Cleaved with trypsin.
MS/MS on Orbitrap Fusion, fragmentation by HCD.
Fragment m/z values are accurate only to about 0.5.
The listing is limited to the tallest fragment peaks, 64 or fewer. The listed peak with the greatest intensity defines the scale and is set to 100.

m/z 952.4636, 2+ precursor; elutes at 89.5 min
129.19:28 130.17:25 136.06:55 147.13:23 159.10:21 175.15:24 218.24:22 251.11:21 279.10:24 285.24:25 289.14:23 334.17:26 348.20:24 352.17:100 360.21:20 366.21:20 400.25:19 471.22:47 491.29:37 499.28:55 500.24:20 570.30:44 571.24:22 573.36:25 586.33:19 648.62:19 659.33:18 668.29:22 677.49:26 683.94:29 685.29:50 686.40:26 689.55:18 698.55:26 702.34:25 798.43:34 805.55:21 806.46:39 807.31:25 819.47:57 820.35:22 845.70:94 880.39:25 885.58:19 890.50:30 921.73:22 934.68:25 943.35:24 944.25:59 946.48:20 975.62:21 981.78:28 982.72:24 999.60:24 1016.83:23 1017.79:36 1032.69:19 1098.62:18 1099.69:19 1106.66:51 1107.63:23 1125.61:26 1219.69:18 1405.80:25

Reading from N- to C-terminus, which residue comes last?
Lysine [K].

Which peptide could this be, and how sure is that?
VDHFADLSNVESVMAAAK
Certainty: 0.99

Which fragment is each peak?
129.19 is y1-H2O | 147.13 is y1 | 218.24 is y2 | 289.14 is y3 | 334.17 is b3-H2O | 352.17 is b3 | 360.21 is y4 | 491.29 is y5 | 499.28 is b4 | 500.24 is b4 13C | 570.30 is b5 | 571.24 is b5 13C | 573.36 is y6-NH3 | 668.29 is b6-NH3 or y13²⁺ | 677.49 is y7 | 685.29 is b6 | 686.40 is b6 13C | 798.43 is b7 | 806.46 is y8 | 807.31 is y8 13C | 845.70 is y16²⁺ | 885.58 is b8 | 943.35 is parent-H2O²⁺ | 999.60 is b9 | 1098.62 is b10 | 1106.66 is y11 | 1107.63 is y11 13C | 1219.69 is y12 | 1405.80 is y14